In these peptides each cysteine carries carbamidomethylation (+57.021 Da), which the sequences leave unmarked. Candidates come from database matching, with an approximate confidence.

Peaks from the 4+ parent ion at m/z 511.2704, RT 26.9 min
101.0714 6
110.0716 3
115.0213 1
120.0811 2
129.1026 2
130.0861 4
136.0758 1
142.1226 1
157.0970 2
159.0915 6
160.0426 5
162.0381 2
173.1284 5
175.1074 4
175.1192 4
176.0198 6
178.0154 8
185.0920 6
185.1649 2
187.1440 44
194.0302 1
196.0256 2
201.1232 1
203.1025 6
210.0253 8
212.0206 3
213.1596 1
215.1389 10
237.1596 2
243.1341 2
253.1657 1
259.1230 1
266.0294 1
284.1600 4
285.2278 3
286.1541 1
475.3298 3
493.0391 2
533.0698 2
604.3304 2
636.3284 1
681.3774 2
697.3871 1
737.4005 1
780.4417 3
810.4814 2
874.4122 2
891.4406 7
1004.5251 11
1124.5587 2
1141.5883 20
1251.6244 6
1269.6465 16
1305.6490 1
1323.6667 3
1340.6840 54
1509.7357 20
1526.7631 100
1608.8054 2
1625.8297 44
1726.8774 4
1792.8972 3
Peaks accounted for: 101.0714 Q immonium | 110.0716 H immonium | 159.0915 W immonium | 173.1284 int TV-CO | 175.1074 int TT-CO | 175.1192 y1 | 185.0920 int TT-H2O | 187.1440 a2 | 201.1232 int TV | 203.1025 int TT | 215.1389 b2 | 286.1541 int VW | 604.3304 y4 | 874.4122 y7-NH3 | 891.4406 y7 | 1004.5251 y8 | 1124.5587 y9-NH3 | 1141.5883 y9 | 1269.6465 y10 | 1323.6667 y11-NH3 | 1340.6840 y11 | 1509.7357 y12-NH3 | 1526.7631 y12 | 1608.8054 y13-NH3 | 1625.8297 y13 | 1726.8774 y14
Candidate: TLTTVWAQHLSAECLRR
Assignment confidence: 0.99
Modified residues: only the fixed ones | Molecular formula: C88H144N28O26S | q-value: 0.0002 | Source protein: Ribosomal protein L3, putative (ACA1_264110, L8H1X4)

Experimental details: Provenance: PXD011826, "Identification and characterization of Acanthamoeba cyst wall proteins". The biological source of the sample is Acanthamoeba castellanii str. Neff. Conditions of this sample: strain: Neff; material: purified mature cyst walls. Protease: trypsin.